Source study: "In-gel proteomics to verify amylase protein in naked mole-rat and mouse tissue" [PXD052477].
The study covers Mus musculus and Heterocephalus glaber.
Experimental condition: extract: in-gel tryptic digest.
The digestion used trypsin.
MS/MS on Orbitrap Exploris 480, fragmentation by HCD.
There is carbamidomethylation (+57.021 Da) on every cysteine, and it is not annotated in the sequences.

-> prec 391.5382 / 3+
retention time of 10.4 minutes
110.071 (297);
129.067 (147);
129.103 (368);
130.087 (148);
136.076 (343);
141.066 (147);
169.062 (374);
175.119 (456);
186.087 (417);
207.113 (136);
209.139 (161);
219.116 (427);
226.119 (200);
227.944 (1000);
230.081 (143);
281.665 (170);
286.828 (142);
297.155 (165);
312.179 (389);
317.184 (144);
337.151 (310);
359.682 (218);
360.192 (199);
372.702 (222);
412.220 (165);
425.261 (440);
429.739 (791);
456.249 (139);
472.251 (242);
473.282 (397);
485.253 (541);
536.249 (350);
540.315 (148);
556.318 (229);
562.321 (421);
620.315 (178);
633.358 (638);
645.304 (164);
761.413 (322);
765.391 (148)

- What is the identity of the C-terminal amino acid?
  Arginine, R.

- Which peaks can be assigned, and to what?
  175.119  y1
312.179  y2
425.261  y3
562.321  y4
281.665  y4++
633.358  y5
317.184  y5++
761.413  y6
429.739  y7++
286.828  y7+++
186.087  b2
372.702  y6-NH3++
485.253  y8-H2O++
169.062  b2-NH3
226.119  internal PQ
297.155  internal PQA
110.071  imm H

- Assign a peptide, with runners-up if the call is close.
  {"GQEPQAHIHR": "90%"}